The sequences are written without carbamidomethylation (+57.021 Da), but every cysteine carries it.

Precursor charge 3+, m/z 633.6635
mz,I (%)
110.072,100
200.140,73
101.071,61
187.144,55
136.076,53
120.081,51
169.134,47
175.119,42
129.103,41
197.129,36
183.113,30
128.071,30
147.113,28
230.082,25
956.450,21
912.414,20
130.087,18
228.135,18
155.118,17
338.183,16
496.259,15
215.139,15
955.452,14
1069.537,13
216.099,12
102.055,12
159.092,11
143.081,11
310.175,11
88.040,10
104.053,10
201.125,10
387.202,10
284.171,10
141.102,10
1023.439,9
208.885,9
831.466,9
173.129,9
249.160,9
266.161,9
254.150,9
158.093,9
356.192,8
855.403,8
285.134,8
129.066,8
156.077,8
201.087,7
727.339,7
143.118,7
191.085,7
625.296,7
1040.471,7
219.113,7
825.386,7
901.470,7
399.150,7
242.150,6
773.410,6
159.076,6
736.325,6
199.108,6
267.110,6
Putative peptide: SSQIGAMVSHQSSVIPDR (tentative, 60%); or TGGISVSEVLDYELCKK picked at isotope +1 (doubtful, 10%)
Peak identities (first sequence): {"88.040": "immonium D", "101.071": "immonium Q", "104.053": "immonium M", "110.072": "immonium H", "158.093": "y1-NH3", "175.119": "y1", "387.202": "y3", "773.410": "y7", "901.470": "y8"}
Likely interfering peptide: NLQSAEEWYK (2+, m/z 634.30): y1 147.113, b2 228.135, y2 310.175, b3 356.192, y3 496.259, y4 625.296, y7 912.414, y8 1040.471

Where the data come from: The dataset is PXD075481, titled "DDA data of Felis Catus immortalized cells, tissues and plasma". Species of origin: Felis catus. Resource study building a PeptideAtlas of the domestic cat proteome from immortalized feline cell lines, several tissues and serum using DDA proteomics. Tissues come from a single healthy cat, acquired as technical replicate runs; the aim is identification coverage, not comparison between groups. Experimental condition: material: brain tissue; health: healthy. Protein digestion was performed with trypsin. Fragmentation was carried out by HCD, with Q Exactive HF as the instrument.